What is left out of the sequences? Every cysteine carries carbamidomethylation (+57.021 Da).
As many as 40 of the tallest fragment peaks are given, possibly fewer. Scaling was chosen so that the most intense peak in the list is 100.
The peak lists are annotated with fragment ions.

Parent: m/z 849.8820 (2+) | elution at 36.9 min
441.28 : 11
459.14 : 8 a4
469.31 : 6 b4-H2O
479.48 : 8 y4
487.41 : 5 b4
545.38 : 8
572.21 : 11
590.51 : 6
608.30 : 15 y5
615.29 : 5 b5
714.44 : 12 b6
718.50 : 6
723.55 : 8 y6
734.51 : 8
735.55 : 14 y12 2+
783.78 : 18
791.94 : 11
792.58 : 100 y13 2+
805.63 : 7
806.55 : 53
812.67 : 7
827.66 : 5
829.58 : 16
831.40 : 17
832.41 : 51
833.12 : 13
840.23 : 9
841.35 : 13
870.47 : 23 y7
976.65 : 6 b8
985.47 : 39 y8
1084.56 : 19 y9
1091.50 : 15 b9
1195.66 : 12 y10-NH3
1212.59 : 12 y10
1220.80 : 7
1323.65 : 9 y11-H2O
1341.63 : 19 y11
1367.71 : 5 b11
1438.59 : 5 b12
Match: DNKEQVDFDEFANK (firm, 99%)
Modifications: none; Molecular formula: C73H107N19O28; Monoisotopic mass: 1697.7533 Da; Share of listed intensity explained: 55%; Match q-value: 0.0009; Source protein: Medium-chain fatty acid ethyl ester synthase/esterase 2 (EHT1, P38295); Location: 37-50; Neutral mass: 1697.749 Da; Order not fixed by the main ion series: N13-K14

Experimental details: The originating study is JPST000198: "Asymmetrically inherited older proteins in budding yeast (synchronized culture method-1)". The origin of the sample is Saccharomyces cerevisiae. The study looks for older proteins that are asymmetrically kept by budding yeast mother cells during division. Cells were synchronized in G1 with alpha-factor mating pheromone, then grown through one cycle while newly made proteins were labelled with a stable isotope amino acid. Mother and daughter cells were then separated and analysed in three datasets, each split into fractions. Sample conditions: material: daughter cells; treatment: alpha-factor synchronization; time: one cell cycle after G1 release; fraction: fraction 2. The sample was digested using trypsin. Tandem mass spectra were obtained on LTQ Orbitrap. Expect fragment mass errors of up to 0.5 m/z.